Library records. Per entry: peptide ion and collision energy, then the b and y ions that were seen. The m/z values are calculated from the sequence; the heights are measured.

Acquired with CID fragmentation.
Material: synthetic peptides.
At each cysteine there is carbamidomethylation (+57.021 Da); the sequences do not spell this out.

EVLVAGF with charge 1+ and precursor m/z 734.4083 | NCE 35
223.108 2 y2
229.118 5 b2
294.145 3 y3
342.202 22 b3
393.213 24 y4
441.271 48 b4
506.297 45 y5
512.308 80 b5
569.329 100 b6

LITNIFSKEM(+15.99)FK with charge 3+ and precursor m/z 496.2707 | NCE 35
227.175 9 b2
459.276 3 b8++
466.731 2 y7++
580.294 3 y9++
630.818 100 y10++
687.360 11 y11++
702.419 3 b6

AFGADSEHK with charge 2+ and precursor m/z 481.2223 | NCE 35
147.113 4 y1
219.113 19 b2
276.134 11 b3
284.172 3 y2
308.140 2 y5++
343.659 2 y6++
347.171 6 b4
372.170 45 y7++
408.170 4 b8++
413.214 6 y3
445.704 46 y8++
462.198 24 b5
500.246 22 y4
549.230 3 b6
615.273 26 y5
678.273 2 b7
686.310 12 y6
743.332 100 y7
815.332 10 b8

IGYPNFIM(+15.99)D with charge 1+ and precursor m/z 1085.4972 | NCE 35
541.233 2 y4
545.272 4 b5
692.340 16 b6
752.328 100 y6
805.424 36 b7
915.392 28 y7
952.460 20 b8
972.413 3 y8

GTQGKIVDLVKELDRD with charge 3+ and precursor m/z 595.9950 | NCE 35
287.135 1 b3
290.146 26 y2
344.156 3 b4
388.201 41 y6++
400.219 3 b8++
405.173 11 y3
437.735 15 y7++
456.761 6 b9++
472.251 3 b5
494.277 100 y8++
506.295 3 b10++
518.257 38 y4
551.791 49 y9++
585.336 12 b6
601.325 3 y10++
634.864 6 b12++
647.299 94 y5
657.867 24 y11++
684.404 9 b7
691.406 4 b13++
721.914 20 y12++
748.920 18 b14++
750.425 60 y13++
775.394 62 y6
799.431 38 b8
814.454 22 y14++
826.970 5 b15++
864.978 1 y15++
874.463 11 y7
912.515 20 b9
987.547 4 y8
1011.583 26 b10
1102.574 3 y9
1201.642 1 y10

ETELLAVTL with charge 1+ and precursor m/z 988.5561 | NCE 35
473.224 1 b4
586.308 6 b5
629.423 3 y6
657.345 29 b6
756.414 100 b7
758.466 5 y7
857.461 57 b8

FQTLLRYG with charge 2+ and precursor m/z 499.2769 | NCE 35
239.103 9 y2
276.134 43 b2
311.190 1 y5++
377.182 8 b3
380.229 6 b6++
395.204 12 y3
425.743 3 y7++
461.761 16 b7++
490.266 65 b4
508.288 18 y4
603.350 6 b5
621.372 21 y5
722.420 100 y6
759.451 16 b6